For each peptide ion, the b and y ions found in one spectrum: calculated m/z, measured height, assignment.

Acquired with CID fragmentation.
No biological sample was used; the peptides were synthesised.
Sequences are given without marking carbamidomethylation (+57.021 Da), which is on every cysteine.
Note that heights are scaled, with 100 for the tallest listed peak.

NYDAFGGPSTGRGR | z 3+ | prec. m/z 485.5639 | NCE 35
175.119 : 1 "y1+"
223.135 : 1 "y4++"
232.140 : 1 "y2+"
273.659 : 1 "y5++"
278.114 : 11 "b2+"
317.175 : 1 "y6++"
365.701 : 1 "y7++"
388.242 : 1 "y3+"
393.140 : 3 "b3+"
394.212 : 4 "y8++"
422.723 : 15 "y9++"
445.263 : 1 "y4+"
464.178 : 4 "b4+"
496.257 : 10 "y10++"
531.776 : 17 "y11++"
546.311 : 1 "y5+"
589.289 : 100 "y12++"
611.246 : 2 "b5+"
612.276 : 1 "b12++"
633.343 : 1 "y6+"
640.786 : 1 "b13++"
668.267 : 1 "b6+"
670.821 : 4 "y13++"
725.289 : 1 "b7+"
730.395 : 1 "y7+"
787.417 : 1 "y8+"
822.342 : 1 "b8+"
909.374 : 1 "b9+"

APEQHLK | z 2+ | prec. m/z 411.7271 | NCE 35
147.113 : 5 "y1+"
169.097 : 3 "b2+"
260.197 : 2 "y2+"
298.140 : 2 "b3+"
327.682 : 2 "y5++"
376.208 : 100 "y6++"
397.256 : 8 "y3+"
525.314 : 2 "y4+"
563.257 : 5 "b5+"
654.357 : 16 "y5+"
676.341 : 15 "b6+"
751.410 : 6 "y6+"

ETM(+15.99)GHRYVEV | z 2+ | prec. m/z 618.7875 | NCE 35
231.098 : 1 "b2+"
247.129 : 5 "y2+"
333.184 : 1 "y5++"
346.197 : 2 "y3+"
364.661 : 1 "b6++"
378.133 : 1 "b3+"
401.714 : 1 "y6++"
430.225 : 1 "y7++"
435.154 : 1 "b4+"
446.193 : 9 "b7++"
495.727 : 40 "b8++"
503.742 : 17 "y8++"
509.261 : 4 "y4+"
554.266 : 19 "y9++"
560.248 : 100 "b9++"
572.213 : 5 "b5+"
665.362 : 15 "y5+"
728.314 : 6 "b6+"
802.421 : 3 "y6+"
859.442 : 9 "y7+"
891.378 : 4 "b7+"
990.446 : 16 "b8+"
1006.477 : 2 "y8+"
1107.525 : 1 "y9+"
1119.489 : 1 "b9+"

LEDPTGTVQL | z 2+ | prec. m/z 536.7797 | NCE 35
243.134 : 100 "b2+"
260.160 : 32 "y2+"
358.161 : 47 "b3+"
359.229 : 72 "y3+"
455.214 : 9 "b4+"
460.277 : 25 "y4+"
517.298 : 38 "y5+"
556.261 : 34 "b5+"
613.283 : 25 "b6+"
618.346 : 4 "y6+"
714.330 : 92 "b7+"
715.398 : 77 "y7+"
813.399 : 75 "b8+"
830.425 : 3 "y8+"
941.457 : 64 "b9+"
959.468 : 1 "y9+"

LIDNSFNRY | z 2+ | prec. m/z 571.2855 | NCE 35
182.081 : 2 "y1+"
227.175 : 23 "b2+"
300.150 : 1 "y4++"
338.182 : 10 "y2+"
342.202 : 10 "b3+"
343.666 : 1 "y5++"
400.688 : 1 "y6++"
452.225 : 20 "y3+"
456.245 : 6 "b4+"
458.201 : 5 "y7++"
480.749 : 16 "b8++"
514.743 : 5 "y8++"
543.277 : 12 "b5+"
599.294 : 28 "y4+"
686.326 : 15 "y5+"
690.346 : 3 "b6+"
800.369 : 18 "y6+"
804.389 : 2 "b7+"
915.396 : 100 "y7+"
960.490 : 7 "b8+"
1028.480 : 3 "y8+"

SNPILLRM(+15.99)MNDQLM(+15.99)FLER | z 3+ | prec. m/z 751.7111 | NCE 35
299.135 : 2 "b3+"
304.162 : 6 "y2+"
356.178 : 3 "y5++"
412.219 : 9 "b4+"
412.720 : 9 "y6++"
417.246 : 5 "y3+"
471.266 : 7 "b8++"
525.303 : 6 "b5+"
534.263 : 6 "y8++"
536.786 : 4 "b9++"
564.314 : 14 "y4+"
591.285 : 5 "y9++"
593.807 : 8 "b10++"
638.387 : 23 "b6+"
651.321 : 11 "b11++"
656.805 : 5 "y10++"
711.349 : 34 "y5+"
715.350 : 32 "b12++"
730.323 : 45 "y11++"
771.892 : 16 "b13++"
794.488 : 9 "b7+"
808.373 : 22 "y12++"
824.433 : 13 "y6+"
845.410 : 15 "b14++"
864.915 : 39 "y13++"
918.944 : 5 "b15++"
941.524 : 6 "b8+"
952.492 : 12 "y7+"
975.486 : 17 "b16++"
977.999 : 16 "y15++"
1026.526 : 100 "y16++"
1040.007 : 9 "b17++"
1067.519 : 8 "y8+"
1072.564 : 3 "b9+"
1083.547 : 2 "y17++"
1181.562 : 5 "y9+"
1186.607 : 2 "b10+"
1301.634 : 2 "b11+"
1312.602 : 1 "y10+"
1429.693 : 1 "b12+"
1542.777 : 1 "b13+"

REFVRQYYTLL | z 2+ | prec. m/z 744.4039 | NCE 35
245.186 : 1 "y2+"
286.151 : 3 "b2+"
344.698 : 3 "b5++"
346.234 : 1 "y3+"
408.727 : 3 "b6++"
433.219 : 2 "b3+"
490.259 : 4 "b7++"
509.297 : 1 "y4+"
528.298 : 1 "y8++"
532.288 : 6 "b4+"
571.791 : 7 "b8++"
601.832 : 1 "y9++"
622.315 : 17 "b9++"
672.360 : 1 "y5+"
678.857 : 26 "b10++"
688.389 : 100 "b5+"
800.419 : 3 "y6+"
816.448 : 1 "b6+"
956.520 : 3 "y7+"
979.511 : 1 "b7+"
1055.588 : 3 "y8+"
1142.574 : 1 "b8+"
1202.657 : 6 "y9+"
1243.622 : 1 "b9+"
1331.699 : 5 "y10+"
1356.706 : 1 "b10+"

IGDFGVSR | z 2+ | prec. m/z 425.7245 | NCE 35
171.113 : 24 "b2+"
175.119 : 4 "y1+"
209.624 : 1 "y4++"
262.151 : 30 "y2+"
283.158 : 1 "y5++"
286.140 : 46 "b3+"
340.672 : 3 "y6++"
361.219 : 17 "y3+"
369.182 : 1 "y7++"
418.241 : 91 "y4+"
433.208 : 11 "b4+"
490.230 : 9 "b5+"
565.309 : 63 "y5+"
589.298 : 16 "b6+"
676.330 : 2 "b7+"
680.336 : 89 "y6+"
737.358 : 100 "y7+"

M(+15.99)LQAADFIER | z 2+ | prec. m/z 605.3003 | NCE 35
175.119 : 1 "y1+"
261.127 : 22 "b2+"
304.162 : 14 "y2+"
340.174 : 1 "y5++"
375.693 : 1 "y6++"
389.185 : 44 "b3+"
411.211 : 1 "y7++"
417.246 : 13 "y3+"
460.222 : 24 "b4+"
475.241 : 5 "y8++"
531.260 : 19 "b5+"
564.314 : 27 "y4+"
646.286 : 9 "b6+"
679.341 : 46 "y5+"
750.378 : 59 "y6+"
793.355 : 5 "b7+"
821.415 : 100 "y7+"
906.439 : 9 "b8+"
949.474 : 81 "y8+"
1035.482 : 6 "b9+"
1062.558 : 4 "y9+"

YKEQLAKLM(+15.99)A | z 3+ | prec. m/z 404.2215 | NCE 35
146.586 : 1 "b2++"
211.108 : 1 "b3++"
237.090 : 2 "y2+"
239.638 : 1 "y4++"
292.166 : 6 "b2+"
350.174 : 6 "y3+"
395.728 : 1 "y7++"
421.208 : 3 "b3+"
431.245 : 2 "b7++"
460.250 : 7 "y8++"
478.269 : 28 "y4+"
487.787 : 3 "b8++"
549.267 : 100 "b4+"
549.307 : 100 "y5+"
561.305 : 30 "b9++"
662.351 : 14 "b5+"
662.391 : 14 "y6+"
733.388 : 3 "b6+"
790.449 : 1 "y7+"
861.483 : 1 "b7+"
919.492 : 1 "y8+"
974.567 : 1 "b8+"